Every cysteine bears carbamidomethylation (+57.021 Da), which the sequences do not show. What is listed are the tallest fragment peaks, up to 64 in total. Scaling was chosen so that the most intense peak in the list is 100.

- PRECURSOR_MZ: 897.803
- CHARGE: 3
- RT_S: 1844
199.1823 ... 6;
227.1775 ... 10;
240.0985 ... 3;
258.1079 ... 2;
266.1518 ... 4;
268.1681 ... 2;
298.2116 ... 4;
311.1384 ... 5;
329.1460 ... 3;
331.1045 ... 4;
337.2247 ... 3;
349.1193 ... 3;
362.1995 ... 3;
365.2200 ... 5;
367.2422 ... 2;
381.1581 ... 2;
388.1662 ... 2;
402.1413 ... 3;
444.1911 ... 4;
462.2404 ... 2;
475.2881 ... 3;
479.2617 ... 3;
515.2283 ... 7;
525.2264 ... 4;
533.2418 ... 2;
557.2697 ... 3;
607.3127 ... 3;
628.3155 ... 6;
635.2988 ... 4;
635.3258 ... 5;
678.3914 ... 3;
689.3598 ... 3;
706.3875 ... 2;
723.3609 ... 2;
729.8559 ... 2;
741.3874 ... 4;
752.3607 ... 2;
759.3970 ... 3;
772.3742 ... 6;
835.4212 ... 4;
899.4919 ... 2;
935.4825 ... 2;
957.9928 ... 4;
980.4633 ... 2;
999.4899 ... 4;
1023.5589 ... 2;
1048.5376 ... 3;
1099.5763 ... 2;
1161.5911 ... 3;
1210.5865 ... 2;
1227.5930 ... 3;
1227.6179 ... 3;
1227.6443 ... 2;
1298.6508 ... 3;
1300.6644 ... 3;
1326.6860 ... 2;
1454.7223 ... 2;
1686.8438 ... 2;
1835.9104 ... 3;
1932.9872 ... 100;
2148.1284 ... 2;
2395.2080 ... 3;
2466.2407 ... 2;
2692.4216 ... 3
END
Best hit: ILASCTIPPAVNQVEVNIHCLNTK
Probability: 99%
Close rivals: -
Calculated mass: 2690.3884 Da
Bonds covered: 13 of 23
Precursor neutral mass: 2690.387 Da
Residues whose order the peaks leave open: S4-T6, P9-N12, E15-V16, N17-I18, N22-K24
Fragment matches:
199.1823: a2+
227.1775: b2+
298.2116: b3+
331.1045: int SCT-H2O
349.1193: int SCT
362.1995: y3+
365.2200: int PPAV
388.1662: int CLN
475.2881: y4+
479.2617: int PPAVN
628.3155: b6-H2O+
635.3258: y5+
741.3874: b7-H2O+
759.3970: b7+
772.3742: y6+
957.9928: y17-H2O++
999.4899: y8+
1023.5589: y18++
1210.5865: y10-NH3+
1227.6179: y10+
1326.6860: y11+
1454.7223: y12+
1835.9104: y16+
1932.9872: y17+

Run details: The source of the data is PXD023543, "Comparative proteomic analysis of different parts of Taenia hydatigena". organism=Taenia hydatigena. Protein digestion was performed with trypsin. The mass spectrometer used for acquisition was TripleTOF 5600.